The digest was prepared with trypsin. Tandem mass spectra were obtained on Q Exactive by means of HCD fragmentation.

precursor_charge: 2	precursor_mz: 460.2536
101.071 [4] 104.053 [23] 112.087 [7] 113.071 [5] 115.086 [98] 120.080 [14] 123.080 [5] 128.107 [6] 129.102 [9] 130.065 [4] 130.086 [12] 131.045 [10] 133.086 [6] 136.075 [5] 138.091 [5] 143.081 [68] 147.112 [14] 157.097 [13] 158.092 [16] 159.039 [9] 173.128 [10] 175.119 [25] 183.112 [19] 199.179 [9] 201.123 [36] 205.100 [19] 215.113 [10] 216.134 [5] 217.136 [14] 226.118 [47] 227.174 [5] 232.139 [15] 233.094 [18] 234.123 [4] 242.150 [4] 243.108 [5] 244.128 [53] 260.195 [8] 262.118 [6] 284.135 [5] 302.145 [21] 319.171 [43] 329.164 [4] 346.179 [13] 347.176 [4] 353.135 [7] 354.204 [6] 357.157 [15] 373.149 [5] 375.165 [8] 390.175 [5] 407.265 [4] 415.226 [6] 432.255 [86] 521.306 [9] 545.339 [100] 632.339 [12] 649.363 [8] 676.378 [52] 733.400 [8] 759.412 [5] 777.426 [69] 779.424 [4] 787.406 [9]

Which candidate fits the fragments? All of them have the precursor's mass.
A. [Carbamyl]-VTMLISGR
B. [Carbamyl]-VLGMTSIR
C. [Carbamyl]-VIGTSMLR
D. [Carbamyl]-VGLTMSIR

A, which is [Carbamyl]-VTMLISGR. b and y ion matches: 10 for A, 3 for B, 3 for C and 3 for D.

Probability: 0.90
Fragment assignments:
ion	m/z
y1 +R	175.119
y2 +G	232.139
y3 +S	319.171
y4 +I	432.255
y5 +L	545.339
y6 +M	676.378
y7 +T	777.426
b1 +[Carbamyl]-V	143.081
b2 +T	244.128
b3 +M	375.165
y1-17	158.092
y2-17	215.113
y3-17	302.145
y4-17	415.226
y7-18	759.412
b2-18	226.118
b3-18	357.157
a1	115.086
a2	216.134
a3	347.176
internal IS-28	173.128
internal IS-18	183.112
internal LI-28	199.179
internal IS	201.123
internal TM-28	205.100
internal LI	227.174
internal TM	233.094
internal TML	346.179
immonium M	104.053
immonium R-17	112.087